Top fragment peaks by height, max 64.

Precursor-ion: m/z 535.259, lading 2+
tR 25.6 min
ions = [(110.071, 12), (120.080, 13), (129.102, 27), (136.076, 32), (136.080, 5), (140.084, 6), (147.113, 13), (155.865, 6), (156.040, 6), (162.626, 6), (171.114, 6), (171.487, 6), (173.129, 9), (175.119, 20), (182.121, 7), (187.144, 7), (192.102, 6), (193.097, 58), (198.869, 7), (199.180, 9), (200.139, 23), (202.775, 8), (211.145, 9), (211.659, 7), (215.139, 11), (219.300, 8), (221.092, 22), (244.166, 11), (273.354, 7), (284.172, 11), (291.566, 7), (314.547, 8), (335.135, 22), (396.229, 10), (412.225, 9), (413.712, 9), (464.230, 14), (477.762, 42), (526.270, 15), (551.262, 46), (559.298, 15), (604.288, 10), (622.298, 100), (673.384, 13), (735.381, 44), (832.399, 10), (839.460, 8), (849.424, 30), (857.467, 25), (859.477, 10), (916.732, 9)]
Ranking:
  GYNIASTGMR [99%]
Intensity explained: 49%
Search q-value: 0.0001
Protein match: Chitinase ChiA (chiA, A5FB63)
Residues: 1383-1392
Neutral mass: 1068.503 Da
Order taken from the database: G1-Y2, T7-M9
Peak identities: 136.076 Y immonium; 175.119 y1; 193.097 a2; 221.092 b2; 335.135 b3; 464.230 y4; 551.262 y5; 604.288 y6-H2O; 622.298 y6; 735.381 y7; 832.399 y8-NH3; 849.424 y8

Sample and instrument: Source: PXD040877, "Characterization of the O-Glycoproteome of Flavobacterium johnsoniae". Sample from Flavobacterium johnsoniae UW101. Sample details: strain: UW101; extract: SDS-PAGE gel bands, trypsin digest. Enzyme: trypsin. Measurements were performed with Orbitrap Fusion Lumos as the instrument.